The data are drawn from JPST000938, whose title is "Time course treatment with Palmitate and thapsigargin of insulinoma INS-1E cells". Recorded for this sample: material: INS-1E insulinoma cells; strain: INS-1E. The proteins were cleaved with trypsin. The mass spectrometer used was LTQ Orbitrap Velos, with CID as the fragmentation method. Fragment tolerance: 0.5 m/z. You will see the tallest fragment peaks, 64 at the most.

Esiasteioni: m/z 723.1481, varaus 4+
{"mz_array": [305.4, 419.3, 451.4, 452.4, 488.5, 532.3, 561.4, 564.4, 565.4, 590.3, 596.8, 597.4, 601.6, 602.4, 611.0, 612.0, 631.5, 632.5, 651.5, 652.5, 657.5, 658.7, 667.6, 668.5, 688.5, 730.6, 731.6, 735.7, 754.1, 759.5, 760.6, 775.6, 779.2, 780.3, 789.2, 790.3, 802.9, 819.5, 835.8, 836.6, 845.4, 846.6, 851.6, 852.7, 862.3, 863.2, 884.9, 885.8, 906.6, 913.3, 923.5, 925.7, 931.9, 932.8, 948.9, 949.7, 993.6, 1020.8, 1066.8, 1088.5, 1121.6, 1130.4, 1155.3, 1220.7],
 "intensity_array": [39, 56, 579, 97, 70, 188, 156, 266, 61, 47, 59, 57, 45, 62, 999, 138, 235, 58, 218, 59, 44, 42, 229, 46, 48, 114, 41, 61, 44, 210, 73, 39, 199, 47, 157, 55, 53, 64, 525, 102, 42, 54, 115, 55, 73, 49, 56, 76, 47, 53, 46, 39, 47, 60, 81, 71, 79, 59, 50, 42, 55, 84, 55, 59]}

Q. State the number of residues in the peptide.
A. It has 21 residues.

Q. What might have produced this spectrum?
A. (+304.21)-NLVQSM(+15.99)QVLSGVFTDVEASLK(+304.21), 99%

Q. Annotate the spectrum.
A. y1 (451.4), y2 (564.4), y3 (651.5), y5 (851.6), y11(2+) (735.7), y12(2+) (779.2), y13(2+) (835.8), y15(2+) (948.9), y18(2+) (1130.4), b1 (419.3), b2 (532.3), b3 (631.5), b4 (759.5), b5 (846.6), b6 (993.6), b7(2+) (561.4), b8 (1220.7), b8(2+) (611.0), b9(2+) (667.6), b12(2+) (789.2), b11-H2O(2+) (730.6), y1 iso1 (452.4), y2 iso1 (565.4), b3 iso1 (632.5), y3 iso1 (652.5), b4 iso1 (760.6), y5 iso1 (852.7)